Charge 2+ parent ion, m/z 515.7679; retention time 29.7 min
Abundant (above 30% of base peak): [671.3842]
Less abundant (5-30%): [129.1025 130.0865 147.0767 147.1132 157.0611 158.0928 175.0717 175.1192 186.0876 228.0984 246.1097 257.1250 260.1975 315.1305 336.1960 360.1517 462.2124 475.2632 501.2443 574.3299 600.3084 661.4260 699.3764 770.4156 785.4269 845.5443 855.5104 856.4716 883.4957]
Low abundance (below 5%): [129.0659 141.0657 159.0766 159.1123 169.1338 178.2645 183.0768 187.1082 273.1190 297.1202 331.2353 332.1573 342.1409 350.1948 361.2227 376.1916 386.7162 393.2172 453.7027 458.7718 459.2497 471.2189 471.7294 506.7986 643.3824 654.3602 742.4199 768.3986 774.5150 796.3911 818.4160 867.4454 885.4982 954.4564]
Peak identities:
175.12 → y1 +R
361.22 → y3 +SV
475.26 → y4 +N
574.33 → y5 +V
671.38 → y6 +P
336.20 → y6^2+
785.43 → y7 +N
393.22 → y7^2+
856.47 → y8 +A
175.07 → b2 +SS
246.11 → b3 +A
360.15 → b4 +N
158.09 → y1-NH3
654.36 → y6-NH3
768.40 → y7-NH3
157.06 → b2-H2O
228.10 → b3-H2O
342.14 → b4-H2O
147.08 → a2
332.16 → a4
141.07 → int SA-H2O
159.08 → int SA
159.11 → int SV-CO
186.09 → int AN
187.11 → int SV
273.12 → int SAN
Sequences that fit:
1. SSANPVNSVR [firm]
Modifications: none | Chemical formula: C41H71N15O16 | Explained intensity: 60% | Cleavages seen: 7 of 9 | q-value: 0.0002 | Species: Homo sapiens | Measured neutral mass: 1029.521 Da | Stretches of unproven order: S8-V9

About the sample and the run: The sample was prepared from Homo sapiens. The sample: clinical group: acute myeloid leukemia; extract: HLA-bound peptides (immunoprecipitation). The peptides were not produced by a protease digestion step. The fragmentation method was HCD.